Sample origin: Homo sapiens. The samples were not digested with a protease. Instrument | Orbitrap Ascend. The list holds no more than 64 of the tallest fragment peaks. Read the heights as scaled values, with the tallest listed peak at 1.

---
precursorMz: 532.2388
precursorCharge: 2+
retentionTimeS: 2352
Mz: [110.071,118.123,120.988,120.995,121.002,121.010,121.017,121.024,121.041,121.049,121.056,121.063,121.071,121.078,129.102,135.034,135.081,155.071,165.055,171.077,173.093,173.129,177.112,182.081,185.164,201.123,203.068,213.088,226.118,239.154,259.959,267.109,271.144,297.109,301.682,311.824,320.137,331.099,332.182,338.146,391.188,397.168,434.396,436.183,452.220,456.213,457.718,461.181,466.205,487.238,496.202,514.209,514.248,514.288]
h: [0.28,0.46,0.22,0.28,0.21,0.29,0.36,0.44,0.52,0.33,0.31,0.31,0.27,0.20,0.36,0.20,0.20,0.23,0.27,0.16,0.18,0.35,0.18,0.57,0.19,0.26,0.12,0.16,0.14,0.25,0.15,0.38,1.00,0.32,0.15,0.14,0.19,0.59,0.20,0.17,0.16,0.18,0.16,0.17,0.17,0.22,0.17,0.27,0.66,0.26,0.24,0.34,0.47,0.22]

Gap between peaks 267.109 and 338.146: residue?
Difference 71.037, in line with alanine (A) (residue mass 71.037).

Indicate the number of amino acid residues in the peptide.
9 residues in total.

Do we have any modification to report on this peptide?
Modifications to report: none.

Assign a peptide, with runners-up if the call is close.
HEAQLSTDY
P(correct): 0.99

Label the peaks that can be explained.
b4	466.205
y1	182.081
b2	267.109
y2	297.109
imm(H)	110.071
b3-H2O	320.137
b3	338.146